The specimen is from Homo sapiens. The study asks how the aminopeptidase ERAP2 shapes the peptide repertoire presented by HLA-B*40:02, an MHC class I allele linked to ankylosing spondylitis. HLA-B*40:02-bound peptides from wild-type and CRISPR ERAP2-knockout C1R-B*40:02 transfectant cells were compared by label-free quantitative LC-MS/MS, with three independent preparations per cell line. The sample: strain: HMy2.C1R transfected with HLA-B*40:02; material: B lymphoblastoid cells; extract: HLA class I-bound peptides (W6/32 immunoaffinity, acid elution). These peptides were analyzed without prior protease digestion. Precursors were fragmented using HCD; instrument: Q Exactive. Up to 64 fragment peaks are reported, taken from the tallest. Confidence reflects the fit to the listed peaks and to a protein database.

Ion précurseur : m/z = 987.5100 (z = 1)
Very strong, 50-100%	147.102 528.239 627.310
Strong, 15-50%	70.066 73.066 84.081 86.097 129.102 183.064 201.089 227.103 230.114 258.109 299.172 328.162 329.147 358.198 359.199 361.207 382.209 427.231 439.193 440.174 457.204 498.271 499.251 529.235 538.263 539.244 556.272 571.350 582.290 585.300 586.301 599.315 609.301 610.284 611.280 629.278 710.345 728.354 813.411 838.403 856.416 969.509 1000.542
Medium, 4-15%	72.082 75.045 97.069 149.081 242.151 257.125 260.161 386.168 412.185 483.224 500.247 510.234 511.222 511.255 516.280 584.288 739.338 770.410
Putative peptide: AEGAQAVTQL
Match confidence: 0.99
Lower-ranked matches: none
Error: -0.6 ppm; Bonds covered: 8 of 9; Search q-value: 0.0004; Observed mass: 986.503 Da; Order not shown by the fragments: A1-E2
Matched peaks: imm V = 72.08 | imm L/I = 86.10 | b2 = 201.09 | a3 = 230.11 | y2-H2O = 242.15 | int. GAQ = 257.13 | b3 = 258.11 | y2 = 260.16 | int. QAV = 299.17 | int. GAQA = 328.16 | b4 = 329.15 | y3 = 361.21 | int. EGAQ = 386.17 | b5-H2O = 439.19 | b5-NH3 = 440.17 | b5 = 457.20 | a6 = 500.25 | b6-H2O = 510.23 | b6-NH3 = 511.22 | b6 = 528.24 | a7 = 599.32 | b7-H2O = 609.30 | b7-NH3 = 610.28 | b7 = 627.31 | b8-H2O = 710.35 | b8 = 728.35 | y8-NH3 = 770.41 | b9-H2O = 838.40 | b9 = 856.42 | precursor-H2O = 969.51